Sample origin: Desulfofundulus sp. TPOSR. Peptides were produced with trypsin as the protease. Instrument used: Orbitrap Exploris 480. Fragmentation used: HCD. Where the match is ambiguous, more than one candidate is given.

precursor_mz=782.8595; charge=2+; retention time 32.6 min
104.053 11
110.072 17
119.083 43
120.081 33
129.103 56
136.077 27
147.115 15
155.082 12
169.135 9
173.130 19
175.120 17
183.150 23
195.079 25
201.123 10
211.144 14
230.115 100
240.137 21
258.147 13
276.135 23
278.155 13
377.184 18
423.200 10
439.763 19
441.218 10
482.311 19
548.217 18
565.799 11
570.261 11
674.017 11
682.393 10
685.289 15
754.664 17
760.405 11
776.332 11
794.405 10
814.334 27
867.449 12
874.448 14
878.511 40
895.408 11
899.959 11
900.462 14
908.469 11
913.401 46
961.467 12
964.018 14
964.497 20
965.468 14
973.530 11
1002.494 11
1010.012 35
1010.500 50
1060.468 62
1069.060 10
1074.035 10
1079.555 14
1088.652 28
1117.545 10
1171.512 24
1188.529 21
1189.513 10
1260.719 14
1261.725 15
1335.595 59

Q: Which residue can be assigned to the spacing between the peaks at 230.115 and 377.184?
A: The residue matching the gap of 147.069 is phenylalanine (F), residue mass 147.068.

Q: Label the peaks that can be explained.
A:
* 104.053 = immonium M
* 120.081 = immonium F
* 129.103 = y1-H2O
* 136.077 = immonium Y
* 147.115 = y1
* 230.115 = b2
* 278.155 = y2
* 377.184 = b3
* 441.218 = y3
* 570.261 = y4
* 685.289 = y5
* 814.334 = y6
* 913.401 = y7
* 1060.468 = y8
* 1171.512 = y9-NH3
* 1188.529 = y9
* 1335.595 = y10

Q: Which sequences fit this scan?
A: TQFQFVEDEYMK
How sure: 0.99

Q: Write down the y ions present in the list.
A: y1, y2, y3, y4, y5, y6, y7, y8, y9 and y10.

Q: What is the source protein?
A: Uroporphyrinogen decarboxylase (GFC01_10595, A0A6N7IS02, Desulfofundulus thermobenzoicus), residues 102 to 113.